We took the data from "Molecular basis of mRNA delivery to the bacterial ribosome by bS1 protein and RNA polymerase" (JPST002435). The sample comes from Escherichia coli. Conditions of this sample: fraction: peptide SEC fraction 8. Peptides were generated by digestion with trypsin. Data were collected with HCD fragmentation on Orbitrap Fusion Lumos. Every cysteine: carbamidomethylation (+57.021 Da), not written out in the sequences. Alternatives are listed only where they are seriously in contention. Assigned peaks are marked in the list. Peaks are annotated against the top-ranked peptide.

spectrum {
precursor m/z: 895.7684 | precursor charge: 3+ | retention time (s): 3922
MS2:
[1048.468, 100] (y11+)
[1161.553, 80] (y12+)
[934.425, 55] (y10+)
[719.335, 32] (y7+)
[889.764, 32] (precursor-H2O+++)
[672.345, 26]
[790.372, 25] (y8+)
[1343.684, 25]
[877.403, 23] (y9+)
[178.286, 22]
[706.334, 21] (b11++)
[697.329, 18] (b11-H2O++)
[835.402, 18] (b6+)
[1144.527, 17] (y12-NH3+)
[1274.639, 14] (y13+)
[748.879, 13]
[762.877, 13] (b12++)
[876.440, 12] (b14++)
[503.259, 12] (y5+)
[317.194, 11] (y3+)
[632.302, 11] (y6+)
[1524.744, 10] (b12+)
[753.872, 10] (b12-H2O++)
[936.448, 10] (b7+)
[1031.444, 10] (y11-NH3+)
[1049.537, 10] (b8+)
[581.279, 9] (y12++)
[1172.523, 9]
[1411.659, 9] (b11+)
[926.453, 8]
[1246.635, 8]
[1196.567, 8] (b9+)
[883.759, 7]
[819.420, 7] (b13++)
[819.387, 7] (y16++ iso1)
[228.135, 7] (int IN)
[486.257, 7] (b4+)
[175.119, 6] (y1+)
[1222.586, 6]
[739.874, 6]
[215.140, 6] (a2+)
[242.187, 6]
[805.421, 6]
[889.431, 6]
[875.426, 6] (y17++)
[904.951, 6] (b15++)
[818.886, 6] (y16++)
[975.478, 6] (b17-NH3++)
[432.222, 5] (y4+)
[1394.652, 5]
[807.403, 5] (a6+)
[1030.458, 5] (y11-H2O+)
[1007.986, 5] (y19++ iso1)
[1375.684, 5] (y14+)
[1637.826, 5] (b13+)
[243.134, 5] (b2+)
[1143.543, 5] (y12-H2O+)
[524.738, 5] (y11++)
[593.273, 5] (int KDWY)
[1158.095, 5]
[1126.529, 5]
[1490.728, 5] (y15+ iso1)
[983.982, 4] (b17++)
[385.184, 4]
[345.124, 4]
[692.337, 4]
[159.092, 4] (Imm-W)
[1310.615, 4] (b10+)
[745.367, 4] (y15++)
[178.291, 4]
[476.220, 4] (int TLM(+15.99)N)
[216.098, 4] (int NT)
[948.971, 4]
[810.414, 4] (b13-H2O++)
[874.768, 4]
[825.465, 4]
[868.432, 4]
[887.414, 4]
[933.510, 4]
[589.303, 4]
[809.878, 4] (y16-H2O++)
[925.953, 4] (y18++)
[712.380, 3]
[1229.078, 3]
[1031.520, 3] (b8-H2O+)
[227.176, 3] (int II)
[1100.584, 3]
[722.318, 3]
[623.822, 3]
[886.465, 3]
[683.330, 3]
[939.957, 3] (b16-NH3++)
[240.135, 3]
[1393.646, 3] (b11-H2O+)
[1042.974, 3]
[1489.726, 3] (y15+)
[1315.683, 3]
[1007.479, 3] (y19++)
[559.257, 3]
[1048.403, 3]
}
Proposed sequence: IEKDWYTLM(+15.99)NTIINGSASEADAAR (prob. 99%)
Modified residues: oxidation on M9
Elemental formula: C115H181N31O41S
Calculated monoisotopic mass: 2684.2752 Da
Error: +3.0 ppm
Share of listed intensity explained: 75%
Bond coverage: 20 of 23
Taxon: Escherichia coli
Stretches of unproven order: I1-E2, K3-D4